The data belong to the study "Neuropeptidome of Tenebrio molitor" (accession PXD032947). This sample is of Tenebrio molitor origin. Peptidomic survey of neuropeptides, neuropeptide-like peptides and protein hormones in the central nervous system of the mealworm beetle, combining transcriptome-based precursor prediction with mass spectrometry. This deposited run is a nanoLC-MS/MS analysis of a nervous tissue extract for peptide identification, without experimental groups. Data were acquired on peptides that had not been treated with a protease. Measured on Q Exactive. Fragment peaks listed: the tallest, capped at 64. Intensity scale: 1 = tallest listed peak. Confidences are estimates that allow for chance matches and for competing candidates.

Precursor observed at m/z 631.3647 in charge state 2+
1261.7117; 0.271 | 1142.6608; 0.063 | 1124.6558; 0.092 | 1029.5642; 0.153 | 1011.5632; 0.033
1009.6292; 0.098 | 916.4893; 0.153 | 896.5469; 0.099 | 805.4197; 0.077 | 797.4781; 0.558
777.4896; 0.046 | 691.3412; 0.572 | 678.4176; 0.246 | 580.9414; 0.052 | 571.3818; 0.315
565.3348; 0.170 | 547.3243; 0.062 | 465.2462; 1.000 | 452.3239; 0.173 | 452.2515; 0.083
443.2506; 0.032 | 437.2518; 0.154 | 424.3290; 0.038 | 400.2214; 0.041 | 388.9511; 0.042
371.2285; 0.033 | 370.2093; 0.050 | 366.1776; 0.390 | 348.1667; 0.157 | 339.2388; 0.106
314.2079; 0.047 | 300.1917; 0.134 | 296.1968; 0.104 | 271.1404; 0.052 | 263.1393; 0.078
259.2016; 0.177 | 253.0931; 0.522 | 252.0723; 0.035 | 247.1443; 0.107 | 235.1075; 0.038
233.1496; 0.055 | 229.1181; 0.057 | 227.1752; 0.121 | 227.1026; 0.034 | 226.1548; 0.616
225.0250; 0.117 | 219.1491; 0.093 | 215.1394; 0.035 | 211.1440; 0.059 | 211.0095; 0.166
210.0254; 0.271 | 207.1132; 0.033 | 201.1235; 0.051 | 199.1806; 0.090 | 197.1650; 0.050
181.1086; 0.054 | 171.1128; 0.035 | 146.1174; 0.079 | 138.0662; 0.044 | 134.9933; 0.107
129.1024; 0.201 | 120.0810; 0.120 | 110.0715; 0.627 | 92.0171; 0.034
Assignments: {"233.1496": "y2", "571.3818": "y5", "797.4781": "y7", "896.5469": "y8", "1009.6292": "y9", "1124.6558": "y10", "253.0931": "b2", "366.1776": "b3", "465.2462": "b4", "691.3412": "b6", "916.4893": "b8", "1029.5642": "b9", "1142.6608": "b10", "215.1394": "y2-H2O", "348.1667": "b3-H2O", "1011.5632": "b9-H2O", "437.2518": "a4", "1261.7117": "p", "199.1806": "int(IL-CO)", "201.1235": "int(DL-CO)", "226.1548": "int(PK)", "227.1026": "int(PE)", "227.1752": "int(IL)", "229.1181": "int(DL)", "339.2388": "int(PKI)", "452.2515": "int(PEPK)", "452.3239": "int(PKIL)", "565.3348": "int(PEPKI)", "678.4176": "int(PEPKIL)", "110.0715": "imm. H"}
Potential peptides:
* HDLVPEPKILT, 99%
Mods: none
Calculated mass: 1260.7078 Da
Bonds covered: 8 of 10
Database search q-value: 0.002
Taxon: Tenebrio molitor
Precursor neutral mass: 1260.715 Da
Residues the ladder does not order: P5-E6, P7-K8